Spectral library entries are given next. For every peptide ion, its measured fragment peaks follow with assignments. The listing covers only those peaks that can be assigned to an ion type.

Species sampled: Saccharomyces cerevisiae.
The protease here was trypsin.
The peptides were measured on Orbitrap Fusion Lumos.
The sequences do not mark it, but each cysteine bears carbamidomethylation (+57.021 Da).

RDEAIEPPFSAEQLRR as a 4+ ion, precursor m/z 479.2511
175.119	8 "y1"
217.134	5 "int(PF-CO)"
245.129	2 "int(PF)"
272.135	2 "b2"
286.685	2 "y4++"
332.161	1 "int(PFS)"
368.537	12 "y9+++"
373.183	1 "a3"
386.725	2 "y6++"
400.888	40 "y10+++"
401.178	12 "b3"
430.241	10 "y7++"
444.220	7 "a4"
454.205	1 "b4-H2O"
455.189	2 "b4-NH3"
472.215	53 "b4"
503.775	18 "y8++"
543.297	3 "y9-H2O++"
543.789	5 "y9-NH3++"
552.302	100 "y9++"
555.336	1 "y4-NH3"
557.304	20 "a5"
568.273	1 "b5-NH3"
572.363	2 "y4"
585.299	49 "b5"
591.823	4 "y10-H2O++"
592.317	9 "y10-NH3++"
600.828	91 "y10++"
629.293	1 "int(PPFSAE)"
656.344	15 "y11-H2O++"
665.350	9 "y11++"
684.379	2 "y5-NH3"
686.347	16 "a6"
696.331	1 "b6-H2O"
697.316	2 "b6-NH3"
714.342	54 "b6"
755.416	2 "y6-NH3"
842.448	5 "y7-NH3"
859.474	2 "y7"
989.516	3 "y8-NH3"
1006.543	2 "y8"
1086.569	2 "y9-NH3"
1103.595	2 "y9"
Reliability: 99%